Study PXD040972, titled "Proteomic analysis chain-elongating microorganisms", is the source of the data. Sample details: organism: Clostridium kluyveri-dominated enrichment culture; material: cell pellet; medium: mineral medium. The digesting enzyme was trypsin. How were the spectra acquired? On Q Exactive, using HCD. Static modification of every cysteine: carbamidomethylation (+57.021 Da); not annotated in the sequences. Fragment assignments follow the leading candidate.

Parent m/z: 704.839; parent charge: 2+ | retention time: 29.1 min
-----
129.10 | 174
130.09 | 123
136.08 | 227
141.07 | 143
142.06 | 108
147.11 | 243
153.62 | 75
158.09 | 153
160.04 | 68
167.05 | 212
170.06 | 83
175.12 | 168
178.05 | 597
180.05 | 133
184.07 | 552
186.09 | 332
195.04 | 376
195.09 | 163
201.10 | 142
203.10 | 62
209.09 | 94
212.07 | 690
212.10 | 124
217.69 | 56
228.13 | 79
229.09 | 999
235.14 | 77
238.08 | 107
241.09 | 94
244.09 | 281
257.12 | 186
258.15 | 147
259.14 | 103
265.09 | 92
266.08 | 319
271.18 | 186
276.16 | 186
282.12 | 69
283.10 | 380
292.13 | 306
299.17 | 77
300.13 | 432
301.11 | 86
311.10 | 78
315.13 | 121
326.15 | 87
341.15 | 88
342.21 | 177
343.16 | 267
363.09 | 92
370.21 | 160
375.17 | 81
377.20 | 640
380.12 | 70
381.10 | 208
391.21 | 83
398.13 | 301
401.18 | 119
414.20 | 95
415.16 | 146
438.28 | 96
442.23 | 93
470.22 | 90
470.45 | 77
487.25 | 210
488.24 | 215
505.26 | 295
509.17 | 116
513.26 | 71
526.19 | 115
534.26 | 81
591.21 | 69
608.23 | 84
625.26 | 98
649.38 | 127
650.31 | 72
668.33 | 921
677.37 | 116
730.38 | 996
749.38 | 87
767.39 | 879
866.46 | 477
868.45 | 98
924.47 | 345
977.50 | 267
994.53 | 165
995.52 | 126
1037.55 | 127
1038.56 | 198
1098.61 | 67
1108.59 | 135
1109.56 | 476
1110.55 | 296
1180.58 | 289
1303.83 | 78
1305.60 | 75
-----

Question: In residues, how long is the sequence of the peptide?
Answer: 12 residues long.

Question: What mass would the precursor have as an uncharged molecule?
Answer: 1407.663 Da, obtained as 2 × (m/z − 1.00728).

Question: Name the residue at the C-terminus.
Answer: Lysine (K)

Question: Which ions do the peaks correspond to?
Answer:
y1: 147.11
y2: 276.16
y3: 377.20
y4: 505.26
y5: 668.33
y6: 767.39
y7: 866.46
y8: 994.53
y10: 1180.58
b2: 229.09
b3: 300.13
b4: 415.16
y1-H2O: 129.10
y1-NH3: 130.09
y2-H2O: 258.15
y4-H2O: 487.25
y4-NH3: 488.24
y5-H2O: 650.31
y6-H2O: 749.38
y8-NH3: 977.50
b2-NH3: 212.07
b3-H2O: 282.12
b3-NH3: 283.10
b4-NH3: 398.13
b5-NH3: 526.19
b6-NH3: 625.26
a2: 201.10
int NA-CO: 158.09
int NA: 186.09
int QV: 228.13
int DQ: 244.09
int YQ: 292.13
int ADQ: 315.13
int DQV: 343.16
int ADQV: 414.20
int DQVV: 442.23
imm. Y: 136.08

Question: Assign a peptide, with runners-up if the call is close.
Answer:
  NNADQVVYQTEK [very strong]

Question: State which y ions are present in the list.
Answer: y1, y2, y3, y4, y5, y6, y7, y8 and y10.

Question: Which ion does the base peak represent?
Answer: The peak at m/z 229.09 belongs to b2, i.e. the first 2 residues (NN), charge 1+.

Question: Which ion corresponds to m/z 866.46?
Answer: Assignment for m/z 866.46: y7, i.e. the last 7 residues (VVYQTEK), charge 1+.